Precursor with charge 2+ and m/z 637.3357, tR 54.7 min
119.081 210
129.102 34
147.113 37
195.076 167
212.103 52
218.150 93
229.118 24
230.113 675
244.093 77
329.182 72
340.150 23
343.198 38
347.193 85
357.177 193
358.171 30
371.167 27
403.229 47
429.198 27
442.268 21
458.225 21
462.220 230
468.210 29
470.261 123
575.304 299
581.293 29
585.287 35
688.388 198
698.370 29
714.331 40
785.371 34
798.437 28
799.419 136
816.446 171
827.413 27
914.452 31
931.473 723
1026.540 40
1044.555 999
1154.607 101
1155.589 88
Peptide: TQIDQIIDEAK, confident, 99%
PTMs: none | Elemental formula: C54H92N14O21 | Error: +0.5 ppm | Share of listed intensity explained: 86% | Cleavages seen: 9 of 10 | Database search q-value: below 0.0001 | Measured neutral mass: 1272.657 Da
Matched peaks: 147.113 y1 +K; 218.150 y2 +A; 347.193 y3 +E; 462.220 y4 +D; 575.304 y5 +I; 688.388 y6 +I; 816.446 y7 +Q; 931.473 y8 +D; 1044.555 y9 +I; 230.113 b2 +TQ; 343.198 b3 +I; 458.225 b4 +D; 129.102 y1-H2O; 329.182 y3-H2O; 798.437 y7-H2O; 799.419 y7-NH3; 914.452 y8-NH3; 1026.540 y9-H2O; 1154.607 y10-H2O; 1155.589 y10-NH3; 212.103 b2-H2O; 229.118 internal ID; 244.093 internal DQ; 357.177 internal QID; 429.198 internal IDEA; 470.261 internal IDQI

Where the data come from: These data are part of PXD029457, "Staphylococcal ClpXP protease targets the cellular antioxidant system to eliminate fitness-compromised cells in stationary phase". The biological material was derived from Staphylococcus aureus. Enzyme used for proteolysis: trypsin. Spectrometer: Orbitrap Fusion Lumos.